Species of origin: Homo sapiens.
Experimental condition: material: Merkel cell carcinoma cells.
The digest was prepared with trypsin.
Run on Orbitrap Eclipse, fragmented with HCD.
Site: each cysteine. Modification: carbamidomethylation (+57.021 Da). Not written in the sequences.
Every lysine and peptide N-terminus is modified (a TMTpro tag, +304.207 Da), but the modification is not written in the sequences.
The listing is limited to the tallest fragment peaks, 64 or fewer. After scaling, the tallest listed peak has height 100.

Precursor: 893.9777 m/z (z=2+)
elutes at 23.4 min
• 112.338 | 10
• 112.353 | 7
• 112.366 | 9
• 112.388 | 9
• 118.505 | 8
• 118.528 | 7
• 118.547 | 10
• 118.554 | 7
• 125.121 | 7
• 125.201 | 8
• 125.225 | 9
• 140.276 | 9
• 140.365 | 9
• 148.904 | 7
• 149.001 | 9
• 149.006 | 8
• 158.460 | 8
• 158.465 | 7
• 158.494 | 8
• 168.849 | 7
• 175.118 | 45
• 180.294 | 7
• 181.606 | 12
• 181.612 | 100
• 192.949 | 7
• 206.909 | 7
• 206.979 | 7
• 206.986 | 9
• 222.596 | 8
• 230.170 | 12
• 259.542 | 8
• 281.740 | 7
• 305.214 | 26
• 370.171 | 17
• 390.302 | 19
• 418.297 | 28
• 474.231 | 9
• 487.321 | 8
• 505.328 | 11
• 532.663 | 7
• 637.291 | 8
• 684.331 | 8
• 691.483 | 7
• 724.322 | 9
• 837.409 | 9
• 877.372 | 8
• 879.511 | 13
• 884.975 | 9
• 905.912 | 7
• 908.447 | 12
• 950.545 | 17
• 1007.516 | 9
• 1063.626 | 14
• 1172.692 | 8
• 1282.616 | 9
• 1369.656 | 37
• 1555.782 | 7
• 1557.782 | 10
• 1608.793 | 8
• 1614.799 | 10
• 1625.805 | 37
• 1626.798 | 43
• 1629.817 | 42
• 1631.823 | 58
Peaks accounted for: 175.12 y1 | 305.21 intact tag | 370.17 y3-NH3 | 390.30 a1 | 418.30 b1 | 474.23 y4 | 487.32 b2-H2O | 505.33 b2 | 637.29 y5 | 724.32 y6 | 837.41 y7 | 879.51 b6 | 884.98 precursor-H2O²⁺ | 908.45 y8 | 950.55 b7 | 1007.52 y9 | 1063.63 b8 | 1282.62 y12 | 1369.66 y13
Best candidate: LSSSTVAISYSPDR - 0.99
Modifications: only the fixed ones
Molecular formula: C71[13C]7H128N18[15N]2O27
Calculated monoisotopic mass: 1785.9433 Da
Precursor error: -1.4 ppm
Matched intensity: 34%
Backbone bonds with an ion: 9 of 13
Protein's organism: Homo sapiens
Precursor neutral mass: 1785.941 Da